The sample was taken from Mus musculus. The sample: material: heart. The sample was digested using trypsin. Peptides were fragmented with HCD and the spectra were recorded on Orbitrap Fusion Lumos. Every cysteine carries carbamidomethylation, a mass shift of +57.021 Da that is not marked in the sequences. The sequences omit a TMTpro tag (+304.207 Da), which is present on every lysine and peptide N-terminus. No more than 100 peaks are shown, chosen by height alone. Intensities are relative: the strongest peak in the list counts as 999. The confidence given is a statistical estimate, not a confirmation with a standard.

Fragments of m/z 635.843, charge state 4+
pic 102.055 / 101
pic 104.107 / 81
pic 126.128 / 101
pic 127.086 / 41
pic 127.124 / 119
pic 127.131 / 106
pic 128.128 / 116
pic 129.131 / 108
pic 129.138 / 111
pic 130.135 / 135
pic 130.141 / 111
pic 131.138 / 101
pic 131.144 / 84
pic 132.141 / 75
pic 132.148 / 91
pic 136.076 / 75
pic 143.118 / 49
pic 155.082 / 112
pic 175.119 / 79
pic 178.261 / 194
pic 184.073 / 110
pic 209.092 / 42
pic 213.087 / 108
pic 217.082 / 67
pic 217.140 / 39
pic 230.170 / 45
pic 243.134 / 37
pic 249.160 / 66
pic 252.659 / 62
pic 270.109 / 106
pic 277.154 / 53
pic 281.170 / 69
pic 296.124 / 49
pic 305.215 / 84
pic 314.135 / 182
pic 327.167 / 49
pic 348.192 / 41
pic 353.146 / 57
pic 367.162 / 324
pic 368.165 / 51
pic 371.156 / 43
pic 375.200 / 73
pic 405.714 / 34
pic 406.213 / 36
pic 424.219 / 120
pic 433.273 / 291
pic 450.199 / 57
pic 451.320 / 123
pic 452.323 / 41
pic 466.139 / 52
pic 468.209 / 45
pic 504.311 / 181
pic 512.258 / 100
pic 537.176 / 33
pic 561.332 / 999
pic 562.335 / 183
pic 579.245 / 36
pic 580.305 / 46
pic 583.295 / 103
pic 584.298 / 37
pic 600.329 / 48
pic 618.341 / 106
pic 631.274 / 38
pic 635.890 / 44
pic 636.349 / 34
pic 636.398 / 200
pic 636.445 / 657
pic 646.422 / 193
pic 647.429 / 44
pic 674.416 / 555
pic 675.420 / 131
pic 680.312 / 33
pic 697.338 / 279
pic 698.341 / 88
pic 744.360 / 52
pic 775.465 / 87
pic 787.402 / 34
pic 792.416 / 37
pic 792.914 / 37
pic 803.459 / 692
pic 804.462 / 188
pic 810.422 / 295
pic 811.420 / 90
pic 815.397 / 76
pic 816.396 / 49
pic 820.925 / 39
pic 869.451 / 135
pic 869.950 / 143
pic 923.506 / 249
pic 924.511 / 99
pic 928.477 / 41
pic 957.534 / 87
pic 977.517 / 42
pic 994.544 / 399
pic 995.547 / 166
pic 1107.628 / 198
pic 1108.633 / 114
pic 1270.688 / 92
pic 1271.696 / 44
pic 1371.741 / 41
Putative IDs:
#1 QAGIEPGPDTYLALLNAHAER (99%)
Modifications: only the fixed ones
Calculated monoisotopic mass: 2539.3355 Da
Share of listed intensity explained: 78%
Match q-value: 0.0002
Protein match: Leucine-rich PPR motif-containing protein, mitochondrial (Lrpprc, Q6PB66)
Protein positions: 259-279
Order not fixed by the main ion series: P8-D9, A19-E20
Fragment annotation:
imm E 102.06
reporter 126.13
internal PG-CO 127.09
reporter 127.12
reporter 127.13
reporter 128.13
reporter 129.13
reporter 129.14
reporter 130.14
reporter 130.14
reporter 131.14
reporter 131.14
reporter 132.14
reporter 132.15
imm Y 136.08
internal PG 155.08
y1 175.12
internal PD 213.09
internal DT 217.08
internal IE 243.13
internal YL-CO 249.16
internal GPD 270.11
internal YL 277.15
internal PDT-H2O 296.12
tag ion 305.22
internal PDT 314.14
internal YLA 348.19
internal PGPD 367.16
internal PGPD iso1 368.17
internal GPDT 371.16
y3 375.20
y7^2 405.71
b1 433.27
internal PGPDT 468.21
b2 504.31
y4 512.26
b3 561.33
b3 iso1 562.34
y5 583.30
y5 iso1 584.30
internal PGPDTY 631.27
a4 646.42
a4 iso1 647.43
b4 674.42
b4 iso1 675.42
y6-NH3 680.31
y6 697.34
y6 iso1 698.34
a5 775.47
y14^2 792.42
y14^2 iso1 792.91
b5 803.46
b5 iso1 804.46
y7 810.42
y7 iso1 811.42
y15^2 820.93
y16^2 869.45
y16^2 iso1 869.95
y8 923.51
y8 iso1 924.51
b7 957.53
y9-NH3 977.52
y9 994.54
y9 iso1 995.55
y10 1107.63
y10 iso1 1108.63
y11 1270.69
y11 iso1 1271.70
y12 1371.74